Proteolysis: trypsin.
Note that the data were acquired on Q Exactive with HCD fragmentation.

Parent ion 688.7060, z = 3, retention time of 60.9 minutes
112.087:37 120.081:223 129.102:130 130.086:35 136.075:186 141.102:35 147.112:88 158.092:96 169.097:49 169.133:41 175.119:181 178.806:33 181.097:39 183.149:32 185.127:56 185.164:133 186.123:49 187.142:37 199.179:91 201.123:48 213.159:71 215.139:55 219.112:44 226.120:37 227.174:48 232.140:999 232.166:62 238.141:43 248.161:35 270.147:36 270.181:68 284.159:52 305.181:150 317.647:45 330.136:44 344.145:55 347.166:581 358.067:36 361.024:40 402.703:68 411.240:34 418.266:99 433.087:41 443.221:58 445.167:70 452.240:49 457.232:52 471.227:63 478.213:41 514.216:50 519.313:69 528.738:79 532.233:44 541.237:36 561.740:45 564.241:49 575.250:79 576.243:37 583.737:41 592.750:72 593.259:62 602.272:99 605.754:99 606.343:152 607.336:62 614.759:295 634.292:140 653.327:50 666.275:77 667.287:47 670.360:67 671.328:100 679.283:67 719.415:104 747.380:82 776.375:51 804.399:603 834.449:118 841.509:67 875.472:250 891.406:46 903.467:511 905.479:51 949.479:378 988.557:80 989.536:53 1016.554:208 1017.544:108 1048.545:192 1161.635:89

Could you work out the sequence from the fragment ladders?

The precursor at m/z 688.7060, charge 3+, has a neutral mass of 2063.096 Da.

y ions read from the C-terminal end; the starting point is water plus a proton (19.018):
y1 147.112: +128.094 = K
y2 248.161: +101.049 = T
y3 305.181: +57.020 = G
y4 418.266: +113.085 = L/I
y5 519.313: +101.047 = T
y6 606.343: +87.030 = S
y8 834.449: +228.106 = a gap that fits D + L/I, or E + V, or M + P (order open)
y9 949.479: +115.030 = D
y10 1048.545: +99.066 = V
y11 1161.635: +113.090 = L/I
Beyond the last y ion, up to the whole peptide (MH+): 902.47 = a stretch of undetermined residues

From a start of one proton (1.007), the b ions read from the N-terminal end:
b 471.227: +470.220 = a stretch of undetermined residues
b 634.292: +163.065 = Y
b 747.380: +113.088 = L/I
b 804.399: +57.019 = G
b 903.467: +99.068 = V
b 1016.554: +113.087 = L/I

From these steps alone: <gap 470.220>YLGVLVD<gap 228.106>STLGTK. Read L as L or I.

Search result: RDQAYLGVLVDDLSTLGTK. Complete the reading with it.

470.220 Da is RDQA, whose residues add up to 470.224.
228.106 Da is DL, whose residues add up to 228.111.
Peptide mass: 2063.090 Da (calculated).

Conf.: 99%
Assigned peaks:
mz,ion
112.09,imm. R-17
129.10,y1-18
130.09,y1-17
136.08,imm. Y
147.11,y1
201.12,y4-17^2
248.16,y2
270.18,int(LGV)
305.18,y3
317.65,b5^2
344.15,int(DDL)
402.70,b7^2
418.27,y4
452.24,b8^2
471.23,b4
519.31,y5
606.34,y6
634.29,b5
747.38,b6
804.40,b7
834.45,y8
875.47,a8
903.47,b8
949.48,y9
988.56,a9
1016.55,b9
1048.55,y10
1161.64,y11